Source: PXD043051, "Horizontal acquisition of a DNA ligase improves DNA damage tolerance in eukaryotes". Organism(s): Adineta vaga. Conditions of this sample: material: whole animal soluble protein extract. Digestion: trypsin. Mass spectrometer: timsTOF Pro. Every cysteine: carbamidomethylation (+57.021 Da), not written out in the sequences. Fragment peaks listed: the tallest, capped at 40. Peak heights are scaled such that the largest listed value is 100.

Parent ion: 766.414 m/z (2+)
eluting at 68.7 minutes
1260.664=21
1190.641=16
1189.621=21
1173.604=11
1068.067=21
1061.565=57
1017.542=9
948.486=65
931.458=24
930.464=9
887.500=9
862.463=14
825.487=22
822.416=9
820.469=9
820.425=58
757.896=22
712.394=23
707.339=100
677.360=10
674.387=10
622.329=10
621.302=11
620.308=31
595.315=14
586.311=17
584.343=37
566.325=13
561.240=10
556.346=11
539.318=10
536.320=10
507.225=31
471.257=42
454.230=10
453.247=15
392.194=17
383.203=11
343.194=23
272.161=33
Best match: TGIAQLQISLDNMK (confidence 0.99)
Elemental formula: C65H114N18O22S; Monoisotopic mass: 1530.8076 Da; Matched intensity: 81%; Order taken from the database: T1-I3, N12-K14
Marked peaks: 707.339 -> y6, 948.486 -> y8, 820.425 -> y7, 1061.565 -> y9, 471.257 -> b5, 584.343 -> b6, 272.161 -> b3, 507.225 -> y4, 620.308 -> y5, 931.458 -> y8-NH3, 343.194 -> b4, 712.394 -> b7, 757.896 -> precursor-NH3^2+, 825.487 -> b8, 1260.664 -> y11, 1189.621 -> y10, 392.194 -> y3, 586.311 -> y10-H2O^2+, 453.247 -> b5-H2O, 595.315 -> y10^2+, 566.325 -> b6-H2O, 556.346 -> a6, 622.329 -> y11-NH3^2+, 454.230 -> b5-NH3, 930.464 -> y8-H2O